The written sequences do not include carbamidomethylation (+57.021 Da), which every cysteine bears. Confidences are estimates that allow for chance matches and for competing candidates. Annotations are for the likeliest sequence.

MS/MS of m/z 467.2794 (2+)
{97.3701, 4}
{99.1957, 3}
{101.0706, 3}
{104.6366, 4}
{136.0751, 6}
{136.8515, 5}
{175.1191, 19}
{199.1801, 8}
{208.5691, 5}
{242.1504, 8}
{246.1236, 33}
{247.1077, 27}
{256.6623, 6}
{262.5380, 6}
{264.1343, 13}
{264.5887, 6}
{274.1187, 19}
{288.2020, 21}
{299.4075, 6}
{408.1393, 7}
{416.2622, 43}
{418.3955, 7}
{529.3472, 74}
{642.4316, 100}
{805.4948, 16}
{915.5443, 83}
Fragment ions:
a1: 101.0706
imm Y: 136.0751
y1: 175.1191
int. LQ: 242.1504
y4-NH3^2: 256.6623
a2: 264.1343
b2-H2O: 274.1187
y2: 288.2020
y3: 416.2622
y4: 529.3472
y5: 642.4316
y6: 805.4948
Plausible peptides:
1) QYLLQLR (near certain, 99%)
Theoretical neutral mass: 932.5444 Da | Precursor mass error: -0.1 ppm | Explained intensity: 62% | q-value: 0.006 | Order taken from the database: none

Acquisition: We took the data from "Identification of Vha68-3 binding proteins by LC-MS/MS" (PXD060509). The origin of the sample is Drosophila melanogaster. Recorded for this sample: strain: S2 cell line; material: cells; extract: anti-HA immunoprecipitate, in-gel digest. Protein digestion was performed with trypsin. Measurements were performed with Orbitrap Fusion Lumos as the instrument. Fragment peaks have been charge-reduced to 1+ wherever their charge could be determined.